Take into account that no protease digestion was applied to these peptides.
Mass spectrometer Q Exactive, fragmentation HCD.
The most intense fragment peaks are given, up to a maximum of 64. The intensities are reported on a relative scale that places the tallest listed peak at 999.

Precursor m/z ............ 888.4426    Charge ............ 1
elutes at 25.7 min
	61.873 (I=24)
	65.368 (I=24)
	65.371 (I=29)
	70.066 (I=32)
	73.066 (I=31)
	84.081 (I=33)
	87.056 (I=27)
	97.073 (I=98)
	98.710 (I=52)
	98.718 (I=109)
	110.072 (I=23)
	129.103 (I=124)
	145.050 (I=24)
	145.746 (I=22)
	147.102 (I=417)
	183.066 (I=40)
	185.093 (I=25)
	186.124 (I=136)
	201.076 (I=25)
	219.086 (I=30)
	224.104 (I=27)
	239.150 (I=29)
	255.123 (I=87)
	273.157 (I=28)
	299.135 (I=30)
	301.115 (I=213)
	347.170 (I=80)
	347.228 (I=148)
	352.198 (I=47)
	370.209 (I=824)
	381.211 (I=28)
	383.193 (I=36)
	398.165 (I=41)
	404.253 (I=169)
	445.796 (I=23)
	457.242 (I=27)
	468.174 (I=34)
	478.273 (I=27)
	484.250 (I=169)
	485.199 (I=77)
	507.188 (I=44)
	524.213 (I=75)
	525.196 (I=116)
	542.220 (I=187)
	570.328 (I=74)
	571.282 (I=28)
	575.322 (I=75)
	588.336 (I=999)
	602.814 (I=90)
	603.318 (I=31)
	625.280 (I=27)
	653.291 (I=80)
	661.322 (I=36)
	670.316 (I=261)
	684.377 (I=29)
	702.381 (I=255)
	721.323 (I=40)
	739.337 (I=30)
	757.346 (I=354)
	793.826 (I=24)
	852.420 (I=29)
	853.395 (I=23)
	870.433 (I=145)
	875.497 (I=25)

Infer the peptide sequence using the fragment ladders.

The precursor, m/z 888.4426 with charge state 1+, has neutral mass 887.435 Da.

y ions, from the C-terminus, starting at water plus a proton (19.018):
y? 347.228: +328.210 = a gap that this step does not resolve
y? 404.253: +57.025 = G
y? 588.336: +184.083 = a gap that could be P + S
y? 702.381: +114.045 = N
What is left from the last y ion to MH+: 186.06 = a gap that could be W, or A + D, or E + G

Take a proton (1.007) as the start and read the b series from the N-terminus:
b? 301.115: +300.108 = a gap that could be H + Y, or N + W
b? 398.165: +97.050 = P
b? 485.199: +87.034 = S
b? 542.220: +57.021 = G
b? 670.316: +128.096 = K
b? 757.346: +87.030 = S
MH+ - H2O - last b ion: 113.09 = L/I

What the steps support is (186.06 Da)NPSGKSL; they leave the rest open. Each L may be isoleucine.

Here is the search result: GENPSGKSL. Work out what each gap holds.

GE weighs 186.064, for the gap of 186.06.
Calculated mass 887.435 Da; observed 887.435 Da.

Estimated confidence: 0.99
Explained peaks:
70.066 → Imm-P
84.081 → Imm-K-NH3
87.056 → Imm-N
185.093 → PS internal
186.124 → GK internal
273.157 → SGK internal
299.135 → NPS internal
301.115 → b3
347.228 → y3
370.209 → PSGK internal
398.165 → b4
404.253 → y4
457.242 → PSGKS internal
468.174 → b5-NH3
485.199 → b5
524.213 → b6-H2O
525.196 → b6-NH3
542.220 → b6
570.328 → y6-H2O
588.336 → y6
653.291 → b7-NH3
670.316 → b7
684.377 → y7-H2O
702.381 → y7
739.337 → b8-H2O
757.346 → b8
870.433 → parent-H2O